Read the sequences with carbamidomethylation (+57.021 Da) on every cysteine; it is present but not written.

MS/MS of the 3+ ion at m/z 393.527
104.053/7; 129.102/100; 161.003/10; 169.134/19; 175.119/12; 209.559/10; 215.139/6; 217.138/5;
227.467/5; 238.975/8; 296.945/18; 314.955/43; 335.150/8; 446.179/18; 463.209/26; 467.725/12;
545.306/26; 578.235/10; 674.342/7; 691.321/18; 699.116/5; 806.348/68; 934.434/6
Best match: IMKDLDQCR
How sure: near certain, 99%
PTMs: only the fixed ones; Formula: C47H83N15O16S2; Calculated monoisotopic mass: 1177.5584 Da; Share of listed intensity explained: 42%; Bonds covered: 7 of 8; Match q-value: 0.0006; Source protein: Protein S100-A10 (S100A10, P60903); Order not shown by the fragments: I1-M2
Fragment assignments:
imm M: 104.053
y1: 175.119
a2: 217.138
y2: 335.150
y3-NH3: 446.179
y3: 463.209
y7++: 467.725
y4: 578.235
y5: 691.321
y6: 806.348
y7: 934.434

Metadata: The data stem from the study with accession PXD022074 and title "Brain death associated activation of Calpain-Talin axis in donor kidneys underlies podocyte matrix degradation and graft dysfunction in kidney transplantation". The sample was obtained from Homo sapiens. Experimental condition: run type: fraction series; material: kidney cortex biopsy, pooled; fraction: gel slice 24. The enzyme used for digestion was trypsin. Spectra were acquired on Q Exactive HF.